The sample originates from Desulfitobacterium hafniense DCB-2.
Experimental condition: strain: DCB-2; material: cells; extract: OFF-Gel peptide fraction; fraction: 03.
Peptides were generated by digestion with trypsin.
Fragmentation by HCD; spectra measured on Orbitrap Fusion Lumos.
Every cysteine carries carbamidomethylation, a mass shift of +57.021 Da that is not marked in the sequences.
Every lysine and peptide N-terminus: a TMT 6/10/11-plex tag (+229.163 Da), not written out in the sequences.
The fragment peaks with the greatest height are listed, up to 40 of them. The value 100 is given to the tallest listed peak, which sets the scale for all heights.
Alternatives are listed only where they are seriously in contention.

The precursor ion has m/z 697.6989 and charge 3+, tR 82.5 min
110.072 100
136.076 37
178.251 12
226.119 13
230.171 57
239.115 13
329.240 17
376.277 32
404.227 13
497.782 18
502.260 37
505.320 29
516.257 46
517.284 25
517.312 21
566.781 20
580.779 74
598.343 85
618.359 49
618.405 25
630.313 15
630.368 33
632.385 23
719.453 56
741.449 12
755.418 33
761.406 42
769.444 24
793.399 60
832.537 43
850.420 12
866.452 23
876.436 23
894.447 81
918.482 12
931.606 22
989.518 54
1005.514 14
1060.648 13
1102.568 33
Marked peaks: 404.227 (y4) | 517.312 (y5) | 618.359 (y6) | 755.418 (y7) | 918.482 (y8) | 1005.514 (y9) | 1102.568 (y10) | 329.240 (b1) | 598.343 (b4) | 761.406 (b5) | 989.518 (b7) | 110.072 (imm(H)) | 136.076 (imm(Y)) | 230.171 (cleaved tag)
First choice: VGPDYIDPSYHTLATGR [0.99]
PTMs: only the fixed ones | Elemental formula: C91[13C]4H144N23[15N]O29 | Calculated mass: 2090.0636 Da | Precursor mass error: +5.4 ppm | Intensity explained: 42% | Cleavages seen: 10 of 16 | From protein: Cobyrinate a,c-diamide synthase (cbiA, Q24Q43) | Observed mass: 2090.075 Da | Order not shown by the fragments: G2-D4, I6-D7, A14-R17